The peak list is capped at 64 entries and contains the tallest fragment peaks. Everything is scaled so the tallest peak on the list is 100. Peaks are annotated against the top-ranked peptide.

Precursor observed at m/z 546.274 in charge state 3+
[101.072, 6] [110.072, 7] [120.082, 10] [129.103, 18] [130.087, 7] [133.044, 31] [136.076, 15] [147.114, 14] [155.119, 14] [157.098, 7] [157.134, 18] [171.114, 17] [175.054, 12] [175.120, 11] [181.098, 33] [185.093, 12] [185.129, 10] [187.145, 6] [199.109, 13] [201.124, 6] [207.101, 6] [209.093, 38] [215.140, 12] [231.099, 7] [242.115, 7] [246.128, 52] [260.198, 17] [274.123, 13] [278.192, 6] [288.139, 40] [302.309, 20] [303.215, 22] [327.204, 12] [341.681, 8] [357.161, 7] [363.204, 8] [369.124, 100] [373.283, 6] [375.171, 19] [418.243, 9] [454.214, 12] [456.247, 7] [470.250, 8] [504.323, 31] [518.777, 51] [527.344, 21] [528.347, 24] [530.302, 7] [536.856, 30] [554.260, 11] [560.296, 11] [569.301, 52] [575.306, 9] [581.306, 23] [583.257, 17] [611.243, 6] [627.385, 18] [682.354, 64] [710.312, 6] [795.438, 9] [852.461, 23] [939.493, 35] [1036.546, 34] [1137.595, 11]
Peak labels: 129.103: y1-H2O, 130.087: y1-NH3, 133.044: imm C(cam), 136.076: imm Y, 147.114: y1, 157.098: internal PS-CO, 171.114: internal GI, 185.093: internal PS, 187.145: internal IT-CO, 199.109: a2, 209.093: b2-H2O, 215.140: internal IT, 242.115: internal PSG, 246.128: internal C[Carbamidomethyl]I-CO, 274.123: internal C[Carbamidomethyl]I, 303.215: y2, 341.681: y5²⁺, 357.161: internal C[Carbamidomethyl]IT-H2O, 369.124: b3-H2O, 375.171: internal C[Carbamidomethyl]IT, 418.243: y3, 456.247: internal PSGIT, 470.250: y8²⁺, 518.777: y9²⁺, 560.296: y10-H2O²⁺, 569.301: y10²⁺, 581.306: y4, 583.257: b5-H2O, 682.354: y5, 795.438: y6, 852.461: y7, 939.493: y8, 1036.546: y9, 1137.595: y10
Proposed peptides: {"EPC[Carbamidomethyl]ITPSGITYDRK": "almost certain, 99%"}
Chemical formula: C70H113N19O24S | Calculated mass: 1635.7927 Da | Bonds covered: 10 of 13 | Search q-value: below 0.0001 | Precursor neutral mass: 1635.800 Da

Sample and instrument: The analysed material came from Bos taurus. The enzyme used for digestion was trypsin. Source instrument: Q Exactive.